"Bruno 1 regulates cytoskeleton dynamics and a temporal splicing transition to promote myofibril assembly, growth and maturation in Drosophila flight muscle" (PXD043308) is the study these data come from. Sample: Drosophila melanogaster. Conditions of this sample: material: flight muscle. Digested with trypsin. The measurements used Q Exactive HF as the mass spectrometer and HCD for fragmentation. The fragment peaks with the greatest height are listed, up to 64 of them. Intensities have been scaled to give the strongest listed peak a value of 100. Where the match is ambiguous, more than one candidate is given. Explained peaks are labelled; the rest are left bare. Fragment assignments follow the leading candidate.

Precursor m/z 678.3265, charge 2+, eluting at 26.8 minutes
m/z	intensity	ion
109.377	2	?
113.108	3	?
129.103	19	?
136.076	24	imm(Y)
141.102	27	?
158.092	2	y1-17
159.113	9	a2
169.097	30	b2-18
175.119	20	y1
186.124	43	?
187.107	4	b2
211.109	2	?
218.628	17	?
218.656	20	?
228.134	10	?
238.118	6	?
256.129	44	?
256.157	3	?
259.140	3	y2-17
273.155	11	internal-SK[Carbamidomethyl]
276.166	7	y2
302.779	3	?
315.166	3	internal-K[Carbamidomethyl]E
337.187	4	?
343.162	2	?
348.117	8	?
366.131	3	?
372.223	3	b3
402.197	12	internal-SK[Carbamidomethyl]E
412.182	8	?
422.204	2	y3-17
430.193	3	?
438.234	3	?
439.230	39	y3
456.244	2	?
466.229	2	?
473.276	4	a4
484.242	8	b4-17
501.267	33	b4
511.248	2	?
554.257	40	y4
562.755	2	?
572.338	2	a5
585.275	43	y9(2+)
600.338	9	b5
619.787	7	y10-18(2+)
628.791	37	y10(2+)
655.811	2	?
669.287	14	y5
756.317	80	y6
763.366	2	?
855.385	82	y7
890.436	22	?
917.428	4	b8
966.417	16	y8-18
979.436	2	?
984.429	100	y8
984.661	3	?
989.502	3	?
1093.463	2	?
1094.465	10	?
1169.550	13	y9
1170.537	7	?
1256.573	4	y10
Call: VSK[Carbamidomethyl]EVSDDYTR (0.90)
Precursor mass error: +1.5 ppm
Explained intensity: 69%
Bond coverage: 10 of 10
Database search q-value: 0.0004
Source protein: Stretchin-Mlck, isoform U (Strn-Mlck, A0A0B4KG35)
Protein's organism: Drosophila melanogaster
Observed mass: 1354.638 Da
Residues the ladder does not order: none